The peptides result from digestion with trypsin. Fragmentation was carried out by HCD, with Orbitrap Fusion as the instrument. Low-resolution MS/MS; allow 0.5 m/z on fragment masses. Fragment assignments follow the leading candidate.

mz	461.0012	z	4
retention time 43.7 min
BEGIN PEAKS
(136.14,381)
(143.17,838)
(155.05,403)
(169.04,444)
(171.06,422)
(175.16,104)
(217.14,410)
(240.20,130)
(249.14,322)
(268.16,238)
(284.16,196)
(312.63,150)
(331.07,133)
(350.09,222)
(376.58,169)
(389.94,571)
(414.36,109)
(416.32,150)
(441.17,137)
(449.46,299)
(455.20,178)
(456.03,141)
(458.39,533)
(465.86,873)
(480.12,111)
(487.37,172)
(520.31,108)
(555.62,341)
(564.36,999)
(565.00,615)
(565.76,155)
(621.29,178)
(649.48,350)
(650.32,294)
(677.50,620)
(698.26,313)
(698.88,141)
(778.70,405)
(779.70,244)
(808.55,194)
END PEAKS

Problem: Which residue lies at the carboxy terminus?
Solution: R (arginine).

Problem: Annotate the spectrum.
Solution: 175.16 = y1 | 416.32 = y4 | 487.37 = y5 | 312.63 = y6^2 | 389.94 = y8^2 | 458.39 = y9^2 | 564.36 = y11^2 | 376.58 = y11^3 | 621.29 = y12^2 | 414.36 = y12^3 | 649.48 = y13^2 | 698.26 = y14^2 | 465.86 = y14^3 | 171.06 = b2 | 284.16 = b3 | 143.17 = a2 | 136.14 = imm(Y)

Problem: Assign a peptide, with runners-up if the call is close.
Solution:
1. AVLYPGLPDHPGHAVAAR, very strong, 99%

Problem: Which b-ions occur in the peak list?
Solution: b2 and b3.

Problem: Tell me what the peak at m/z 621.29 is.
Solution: m/z 621.29 is y12^2: the last 12 residues (LPDHPGHAVAAR), charge 2+.

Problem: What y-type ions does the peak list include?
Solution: y1, y4, y5, y6, y8, y9, y11, y12, y13 and y14.